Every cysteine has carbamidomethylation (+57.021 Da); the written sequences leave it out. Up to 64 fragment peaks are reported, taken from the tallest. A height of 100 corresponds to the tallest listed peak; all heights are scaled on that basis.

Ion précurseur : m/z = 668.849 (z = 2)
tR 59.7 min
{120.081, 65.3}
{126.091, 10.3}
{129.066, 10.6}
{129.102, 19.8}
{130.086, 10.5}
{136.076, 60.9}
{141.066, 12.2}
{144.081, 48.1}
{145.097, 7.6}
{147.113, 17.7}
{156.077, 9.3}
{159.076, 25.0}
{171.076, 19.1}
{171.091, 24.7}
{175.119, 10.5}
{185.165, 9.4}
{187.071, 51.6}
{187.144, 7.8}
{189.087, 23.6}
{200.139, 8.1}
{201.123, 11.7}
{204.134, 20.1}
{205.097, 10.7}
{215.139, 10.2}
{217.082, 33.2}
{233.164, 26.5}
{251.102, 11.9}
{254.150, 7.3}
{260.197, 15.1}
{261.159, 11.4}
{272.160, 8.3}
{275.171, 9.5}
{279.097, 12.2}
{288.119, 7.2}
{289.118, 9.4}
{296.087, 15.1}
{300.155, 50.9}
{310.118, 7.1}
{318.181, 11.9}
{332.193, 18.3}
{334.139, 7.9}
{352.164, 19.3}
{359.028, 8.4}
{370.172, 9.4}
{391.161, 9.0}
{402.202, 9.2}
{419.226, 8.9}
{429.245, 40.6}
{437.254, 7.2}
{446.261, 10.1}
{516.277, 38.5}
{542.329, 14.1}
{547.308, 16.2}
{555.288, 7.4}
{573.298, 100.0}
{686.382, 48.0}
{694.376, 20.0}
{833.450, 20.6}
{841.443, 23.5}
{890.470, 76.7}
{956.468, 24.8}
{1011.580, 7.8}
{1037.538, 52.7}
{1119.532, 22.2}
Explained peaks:
147.113 → y(1)
204.134 → y(2)
275.171 → y(3)
332.193 → y(4)
419.226 → y(5)
516.277 → y(6)
573.298 → y(7)
686.382 → y(8)
833.450 → y(9)
890.470 → y(10)
1037.538 → y(11)
187.071 → b(2)
300.155 → b(3)
129.102 → y(1)-18
130.086 → y(1)-17
402.202 → y(5)-17
555.288 → y(7)-18
159.076 → a(2)
272.160 → a(3)
129.066 → internal GA
205.097 → internal FG
233.164 → internal IF-28
261.159 → internal IF
318.181 → internal IFG
352.164 → internal FGF
370.172 → internal PSGAG
120.081 → F immonium
Plausible peptides: {"GEIFGFLGPSGAGK": 0.99}
Elemental formula: C62H93N15O18
Calculated mass: 1335.6823 Da
Share of listed intensity explained: 56%
Cleavages seen: 12 of 13
Apparently also in the isolation window: TDYDFFTGELK [z=2] - b(2) 217.082, y(2) 260.197, y(4) 446.261, y(5) 547.308, y(6) 694.376, y(7) 841.443, y(8) 956.468, y(9) 1119.532

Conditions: Digestion: trypsin. Fragmentation was carried out by HCD, with Orbitrap Fusion as the instrument.